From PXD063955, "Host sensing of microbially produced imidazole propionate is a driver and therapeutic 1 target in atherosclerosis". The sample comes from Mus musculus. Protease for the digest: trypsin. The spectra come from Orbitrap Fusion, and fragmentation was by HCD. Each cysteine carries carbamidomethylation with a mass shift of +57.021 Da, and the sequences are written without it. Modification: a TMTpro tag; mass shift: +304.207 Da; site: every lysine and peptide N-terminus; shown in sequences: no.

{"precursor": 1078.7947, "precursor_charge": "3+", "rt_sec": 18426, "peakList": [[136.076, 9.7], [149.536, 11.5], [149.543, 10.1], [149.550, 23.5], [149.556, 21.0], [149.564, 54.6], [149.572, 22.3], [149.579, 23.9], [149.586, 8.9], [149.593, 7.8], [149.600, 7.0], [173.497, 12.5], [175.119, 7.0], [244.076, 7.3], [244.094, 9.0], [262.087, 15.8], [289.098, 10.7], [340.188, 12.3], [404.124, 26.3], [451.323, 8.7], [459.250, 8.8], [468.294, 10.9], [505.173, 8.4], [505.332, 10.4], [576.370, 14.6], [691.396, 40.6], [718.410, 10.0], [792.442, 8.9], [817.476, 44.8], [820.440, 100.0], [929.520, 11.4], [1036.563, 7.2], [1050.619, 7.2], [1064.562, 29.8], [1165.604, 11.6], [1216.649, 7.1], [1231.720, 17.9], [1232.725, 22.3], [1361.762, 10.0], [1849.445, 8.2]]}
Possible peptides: {"SLADEPFTCQDSELLCNECYCTAF": "probable"}
Modifications: only the fixed ones | Formula: C130[13C]7H205N31[15N]2O49S4 | Error: +0.0 ppm | Intensity explained: 38% | Residues whose order the peaks leave open: S1-L2, P6-F7, C9-F24
Ion assignments: 136.076: imm Y, 404.124: internal CQD, 505.173: internal TCQD, 505.332: b2, 576.370: b3, 691.396: b4, 792.442: a5, 820.440: b5, 1036.563: a7, 1064.562: b7, 1165.604: b8